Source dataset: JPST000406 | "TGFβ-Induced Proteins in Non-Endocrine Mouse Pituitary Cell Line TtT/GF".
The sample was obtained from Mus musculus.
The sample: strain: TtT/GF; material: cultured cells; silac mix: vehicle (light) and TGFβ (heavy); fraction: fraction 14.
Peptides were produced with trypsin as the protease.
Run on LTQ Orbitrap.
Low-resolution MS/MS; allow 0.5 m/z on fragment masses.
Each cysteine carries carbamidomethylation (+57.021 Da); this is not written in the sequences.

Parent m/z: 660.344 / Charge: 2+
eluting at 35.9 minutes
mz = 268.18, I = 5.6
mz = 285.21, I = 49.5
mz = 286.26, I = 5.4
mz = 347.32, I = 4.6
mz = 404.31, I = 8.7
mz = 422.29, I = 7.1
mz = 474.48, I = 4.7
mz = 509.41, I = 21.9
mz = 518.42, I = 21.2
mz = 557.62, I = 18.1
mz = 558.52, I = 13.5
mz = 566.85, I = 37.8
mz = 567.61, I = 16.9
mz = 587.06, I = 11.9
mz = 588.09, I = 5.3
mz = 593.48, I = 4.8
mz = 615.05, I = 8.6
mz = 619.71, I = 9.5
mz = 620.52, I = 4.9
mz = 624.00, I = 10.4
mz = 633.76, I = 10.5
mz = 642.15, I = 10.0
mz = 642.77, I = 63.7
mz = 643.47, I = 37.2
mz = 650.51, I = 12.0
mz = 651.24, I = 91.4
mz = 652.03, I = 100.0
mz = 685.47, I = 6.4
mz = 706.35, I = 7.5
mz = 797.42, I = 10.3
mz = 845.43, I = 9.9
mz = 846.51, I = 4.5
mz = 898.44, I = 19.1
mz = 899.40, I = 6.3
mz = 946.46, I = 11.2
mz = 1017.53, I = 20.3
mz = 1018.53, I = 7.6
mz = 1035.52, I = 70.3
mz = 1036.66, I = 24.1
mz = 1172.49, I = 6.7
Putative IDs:
1) FHHTFSPEIAK(+6) | confident, 99%
Elemental formula: C56[13C]6H88N16O16; Bond coverage: 5 of 10; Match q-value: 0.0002; Organism: Mus musculus; Neutral mass: 1318.673 Da
Ion assignments: {"650.51": "y6", "797.42": "y7", "898.44": "y8", "1035.52": "y9", "518.42": "y9²⁺", "1172.49": "y10", "587.06": "y10²⁺", "285.21": "b2", "422.29": "b3", "1017.53": "y9-H2O", "509.41": "y9-H2O²⁺", "268.18": "b2-NH3", "651.24": "parent-H2O²⁺", "899.40": "y8 M+1", "1036.66": "y9 M+1"}